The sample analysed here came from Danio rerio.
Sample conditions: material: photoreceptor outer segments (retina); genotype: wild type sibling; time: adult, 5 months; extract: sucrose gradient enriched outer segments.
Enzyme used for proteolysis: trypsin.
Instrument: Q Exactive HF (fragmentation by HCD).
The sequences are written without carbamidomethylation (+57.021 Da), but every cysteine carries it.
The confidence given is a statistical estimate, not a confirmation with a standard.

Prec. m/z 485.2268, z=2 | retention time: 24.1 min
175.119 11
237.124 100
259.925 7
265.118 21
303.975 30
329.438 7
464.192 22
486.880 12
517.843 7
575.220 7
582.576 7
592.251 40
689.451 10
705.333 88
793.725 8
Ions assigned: 175.119 = y1 +R, 464.192 = y3 +CE, 592.251 = y4 +Q, 705.333 = y5 +L, 265.118 = b2 +TY, 575.220 = y4-NH3, 237.124 = a2
Possible identities:
1. TYLQCER	near certain, 98%
Mods: only the fixed ones | Monoisotopic mass: 968.4386 Da | Mass error: +0.5 ppm | Bonds covered: 4 of 6 | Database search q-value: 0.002 | Source protein: Phosphodiesterase (pde6c, Q6P4P8) | Measured neutral mass: 968.439 Da